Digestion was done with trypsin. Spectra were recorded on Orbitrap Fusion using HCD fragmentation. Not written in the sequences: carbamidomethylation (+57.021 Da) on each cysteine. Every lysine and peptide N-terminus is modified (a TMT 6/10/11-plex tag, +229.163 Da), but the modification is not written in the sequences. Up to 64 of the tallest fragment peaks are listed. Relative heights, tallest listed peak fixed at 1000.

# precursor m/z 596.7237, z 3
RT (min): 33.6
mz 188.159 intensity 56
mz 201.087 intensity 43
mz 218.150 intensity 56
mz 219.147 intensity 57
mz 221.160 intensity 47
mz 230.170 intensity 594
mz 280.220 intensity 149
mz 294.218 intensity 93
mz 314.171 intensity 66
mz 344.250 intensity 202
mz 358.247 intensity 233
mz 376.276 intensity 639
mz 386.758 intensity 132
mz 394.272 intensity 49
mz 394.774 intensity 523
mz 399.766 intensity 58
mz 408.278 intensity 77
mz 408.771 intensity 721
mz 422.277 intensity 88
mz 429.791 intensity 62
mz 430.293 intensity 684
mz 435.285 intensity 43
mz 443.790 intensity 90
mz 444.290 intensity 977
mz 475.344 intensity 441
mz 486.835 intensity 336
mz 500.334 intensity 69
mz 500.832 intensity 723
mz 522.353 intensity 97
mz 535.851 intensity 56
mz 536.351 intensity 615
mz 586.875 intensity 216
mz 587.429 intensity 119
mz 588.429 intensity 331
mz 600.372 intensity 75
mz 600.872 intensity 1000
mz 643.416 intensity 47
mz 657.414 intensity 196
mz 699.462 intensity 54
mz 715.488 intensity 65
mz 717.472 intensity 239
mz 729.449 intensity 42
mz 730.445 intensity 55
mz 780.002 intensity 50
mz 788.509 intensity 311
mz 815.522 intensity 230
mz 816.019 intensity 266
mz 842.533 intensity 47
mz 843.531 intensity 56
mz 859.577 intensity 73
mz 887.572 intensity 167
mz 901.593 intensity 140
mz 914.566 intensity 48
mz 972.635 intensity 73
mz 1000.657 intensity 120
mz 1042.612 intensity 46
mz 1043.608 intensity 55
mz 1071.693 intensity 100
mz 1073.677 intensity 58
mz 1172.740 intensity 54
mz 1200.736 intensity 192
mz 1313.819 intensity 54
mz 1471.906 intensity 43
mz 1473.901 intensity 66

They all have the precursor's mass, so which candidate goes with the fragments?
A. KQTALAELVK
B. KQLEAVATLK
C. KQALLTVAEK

A fits best. b and y ions that find a matching peak: 23 for A, 6 for B and 6 for C.

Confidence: secure, 99%
Fragment annotation: 201.087 (internal-AE), 230.170 (whole tag), 294.218 (b1++), 314.171 (internal-LAE), 358.247 (b2++), 376.276 (y1+), 399.766 (b3-H2O++), 408.771 (b3++), 435.285 (b4-H2O++), 444.290 (b4++), 475.344 (y2+), 500.832 (b5++), 536.351 (b6++), 587.429 (b1+), 588.429 (y3+), 600.872 (b7++), 657.414 (b8++), 699.462 (y4-H2O+), 715.488 (b2+), 717.472 (y4+), 788.509 (y5+), 859.577 (a4+), 887.572 (b4+), 901.593 (y6+), 972.635 (y7+), 1000.657 (b5+), 1071.693 (b6+), 1073.677 (y8+), 1172.740 (a7+), 1200.736 (b7+), 1313.819 (b8+)